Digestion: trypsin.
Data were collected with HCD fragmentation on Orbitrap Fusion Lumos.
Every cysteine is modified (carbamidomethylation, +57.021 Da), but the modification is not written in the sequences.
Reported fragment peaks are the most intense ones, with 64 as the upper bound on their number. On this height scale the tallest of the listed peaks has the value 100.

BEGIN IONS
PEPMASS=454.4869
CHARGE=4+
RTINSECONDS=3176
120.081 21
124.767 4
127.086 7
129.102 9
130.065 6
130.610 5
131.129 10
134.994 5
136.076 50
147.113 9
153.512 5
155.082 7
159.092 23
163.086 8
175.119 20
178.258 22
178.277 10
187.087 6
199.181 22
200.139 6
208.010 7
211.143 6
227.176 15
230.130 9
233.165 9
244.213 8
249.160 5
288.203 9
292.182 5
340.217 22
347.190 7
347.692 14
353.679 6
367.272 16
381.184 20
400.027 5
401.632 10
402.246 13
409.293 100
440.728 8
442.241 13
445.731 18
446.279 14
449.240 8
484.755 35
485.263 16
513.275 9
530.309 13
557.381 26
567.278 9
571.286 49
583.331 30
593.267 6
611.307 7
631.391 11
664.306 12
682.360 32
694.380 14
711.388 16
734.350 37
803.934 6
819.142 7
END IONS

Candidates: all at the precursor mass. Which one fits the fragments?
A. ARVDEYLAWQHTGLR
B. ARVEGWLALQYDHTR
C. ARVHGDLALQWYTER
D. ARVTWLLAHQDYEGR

Best fit: A
Matched b and y ions: 10 for A, 3 for B, 1 for C and 1 for D.

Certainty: 99%
Annotated peaks: 136.076 is immonium Y, 159.092 is immonium W, 175.119 is y1, 288.203 is y2, 347.190 is y6-H2O^2, 440.728 is y7-NH3^2, 442.241 is b4, 446.279 is y4, 449.240 is y7^2, 484.755 is y8^2, 571.286 is b5, 583.331 is y5, 711.388 is y6, 734.350 is b6